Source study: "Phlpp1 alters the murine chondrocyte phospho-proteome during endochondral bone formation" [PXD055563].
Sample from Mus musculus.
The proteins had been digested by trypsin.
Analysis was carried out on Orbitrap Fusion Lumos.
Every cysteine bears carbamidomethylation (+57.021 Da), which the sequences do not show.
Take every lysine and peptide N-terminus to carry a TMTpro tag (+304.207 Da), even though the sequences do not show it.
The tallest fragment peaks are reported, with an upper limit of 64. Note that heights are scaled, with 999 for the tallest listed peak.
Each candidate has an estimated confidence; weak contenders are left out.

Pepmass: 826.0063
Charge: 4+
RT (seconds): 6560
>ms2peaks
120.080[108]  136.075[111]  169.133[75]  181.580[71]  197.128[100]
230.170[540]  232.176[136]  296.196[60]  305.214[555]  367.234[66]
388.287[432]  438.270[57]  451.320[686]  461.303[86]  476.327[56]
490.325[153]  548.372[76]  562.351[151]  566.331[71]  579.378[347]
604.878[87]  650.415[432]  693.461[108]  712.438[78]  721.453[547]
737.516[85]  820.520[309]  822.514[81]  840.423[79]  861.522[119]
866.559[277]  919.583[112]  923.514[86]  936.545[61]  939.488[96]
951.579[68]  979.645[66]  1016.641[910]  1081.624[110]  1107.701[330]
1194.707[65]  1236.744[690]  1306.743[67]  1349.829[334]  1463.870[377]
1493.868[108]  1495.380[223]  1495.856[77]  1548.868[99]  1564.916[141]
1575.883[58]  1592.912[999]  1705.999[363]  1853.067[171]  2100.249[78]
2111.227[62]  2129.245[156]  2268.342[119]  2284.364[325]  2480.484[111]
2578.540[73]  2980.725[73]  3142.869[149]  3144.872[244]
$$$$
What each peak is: 120.080 Imm-F, 169.133 internal PV-CO, 197.128 internal PV, 296.196 internal PVV, 305.214 whole tag, 367.234 internal PVVA, 438.270 internal PVVAA, 451.320 y1, 490.325 b3++, 562.351 y2-NH3, 566.331 internal PVVAAQ, 579.378 y2, 650.415 y3, 693.461 internal LFK, 721.453 y4, 737.516 b1, 820.520 y5, 866.559 b2, 919.583 y6, 979.645 b3, 1016.641 y7, 1107.701 b4, 1236.744 b5, 1349.829 b6, 1463.870 b7, 1564.916 a8, 1575.883 b8-NH3, 1592.912 b8, 1705.999 b9, 1853.067 b10, 2268.342 b11-NH3
Sequences that fit:
1) KELQELNELFKPVVAAQK	secure
Theoretical neutral mass: 3299.9963 Da; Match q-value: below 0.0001; Source protein: Zinc finger CCCH domain-containing protein 15 (Zc3h15, Q3TIV5); Residues: 76-93; Species: Mus musculus